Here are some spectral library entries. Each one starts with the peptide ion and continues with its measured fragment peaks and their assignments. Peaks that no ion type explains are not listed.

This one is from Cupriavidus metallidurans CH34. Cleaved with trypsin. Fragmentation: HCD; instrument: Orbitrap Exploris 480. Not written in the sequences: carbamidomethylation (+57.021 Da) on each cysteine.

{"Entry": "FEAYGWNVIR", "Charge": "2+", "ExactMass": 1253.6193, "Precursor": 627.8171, "productMz": [136.076,159.091,175.119,249.123,277.118,288.203,348.156,358.150,501.315,687.391,727.384,744.413,907.479,978.515,1107.557], "I": [41,19,34,100,79,8,23,8,12,17,7,80,47,99,14], "label": ["Y immonium","W immonium","y1","a2","b2","y2","b3","GWN internal","y4","y5","y6-NH3","y6","y7","y8","y9"]}
Est. probability: 0.99